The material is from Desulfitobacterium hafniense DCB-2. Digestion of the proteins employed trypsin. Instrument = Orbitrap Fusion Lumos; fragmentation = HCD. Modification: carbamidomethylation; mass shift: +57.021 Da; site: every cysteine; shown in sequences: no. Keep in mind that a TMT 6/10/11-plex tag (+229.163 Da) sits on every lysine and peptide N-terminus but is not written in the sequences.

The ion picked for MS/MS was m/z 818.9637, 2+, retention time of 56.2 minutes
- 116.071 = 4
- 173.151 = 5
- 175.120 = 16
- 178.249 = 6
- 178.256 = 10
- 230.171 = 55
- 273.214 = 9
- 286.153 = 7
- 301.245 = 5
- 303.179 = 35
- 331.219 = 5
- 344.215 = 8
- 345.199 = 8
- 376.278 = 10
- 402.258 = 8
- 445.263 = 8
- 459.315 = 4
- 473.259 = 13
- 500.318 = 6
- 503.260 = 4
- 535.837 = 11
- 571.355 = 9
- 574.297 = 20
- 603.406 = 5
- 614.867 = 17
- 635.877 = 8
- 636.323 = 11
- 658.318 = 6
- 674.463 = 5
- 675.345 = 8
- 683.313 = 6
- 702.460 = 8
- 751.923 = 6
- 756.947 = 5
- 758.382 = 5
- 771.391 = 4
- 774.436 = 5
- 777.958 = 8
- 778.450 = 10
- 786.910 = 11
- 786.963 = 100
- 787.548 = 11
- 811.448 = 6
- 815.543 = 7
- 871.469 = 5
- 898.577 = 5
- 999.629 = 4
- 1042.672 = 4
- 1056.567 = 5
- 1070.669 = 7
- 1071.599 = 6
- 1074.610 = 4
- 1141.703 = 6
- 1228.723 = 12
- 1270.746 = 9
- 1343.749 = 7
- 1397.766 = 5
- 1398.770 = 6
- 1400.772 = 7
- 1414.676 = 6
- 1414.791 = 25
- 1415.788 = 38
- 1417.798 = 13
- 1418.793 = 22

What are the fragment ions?
175.120 [y(1) +R], 303.179 [y(2) +Q], 503.260 [y(4) +AE], 574.297 [y(5) +A], 675.345 [y(6) +T], 345.199 [b(1) +D], 702.460 [b(2) +K], 815.543 [b(3) +L], 286.153 [y(2)-NH3], 658.318 [y(6)-NH3], 758.382 [y(7)-CH4SO], 871.469 [y(8)-CH4SO], 1228.723 [y(9)-CH4SO], 898.577 [b(4)-CH4SO], 999.629 [b(5)-CH4SO], 1070.669 [b(6)-CH4SO], 1141.703 [b(7)-CH4SO], 1270.746 [b(8)-CH4SO], 674.463 [a(2)], 787.548 [a(3)], 786.963 [prec-CH4SO^2], 230.171 [cleaved tag]

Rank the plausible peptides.
1. DKLM[Oxidation]TAAEQR (almost certain)

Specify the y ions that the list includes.
y1, y2, y4, y5 and y6.